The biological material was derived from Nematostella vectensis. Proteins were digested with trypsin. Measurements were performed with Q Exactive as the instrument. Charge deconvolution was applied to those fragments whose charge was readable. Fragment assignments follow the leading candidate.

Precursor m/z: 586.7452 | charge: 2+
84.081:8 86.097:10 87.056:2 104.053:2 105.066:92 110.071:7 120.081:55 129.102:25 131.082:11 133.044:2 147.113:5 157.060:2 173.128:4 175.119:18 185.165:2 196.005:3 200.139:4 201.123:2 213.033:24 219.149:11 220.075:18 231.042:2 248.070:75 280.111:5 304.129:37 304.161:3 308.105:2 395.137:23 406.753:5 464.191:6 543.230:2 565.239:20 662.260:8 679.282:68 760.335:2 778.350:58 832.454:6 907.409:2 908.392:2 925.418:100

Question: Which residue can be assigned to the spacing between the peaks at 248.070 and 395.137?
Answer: It works out to 147.067, which fits phenylalanine (F) (residue mass 147.068).

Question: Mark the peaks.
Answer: 175.119 [y1] | 304.161 [y2] | 464.191 [y3] | 565.239 [y4] | 679.282 [y5] | 778.350 [y6] | 925.418 [y7] | 543.230 [y8 2+] | 248.070 [b2] | 395.137 [b3] | 662.260 [y5-NH3] | 760.335 [y6-H2O] | 907.409 [y7-H2O] | 908.392 [y7-NH3] | 220.075 [a2] | 280.111 [internal C[Carbamidomethyl]F-CO] | 308.105 [internal C[Carbamidomethyl]F] | 87.056 [imm(N)] | 120.081 [imm(F)] | 133.044 [imm(C(cam))]

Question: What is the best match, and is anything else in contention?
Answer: SC[Carbamidomethyl]FVNTC[Carbamidomethyl]ER [0.99]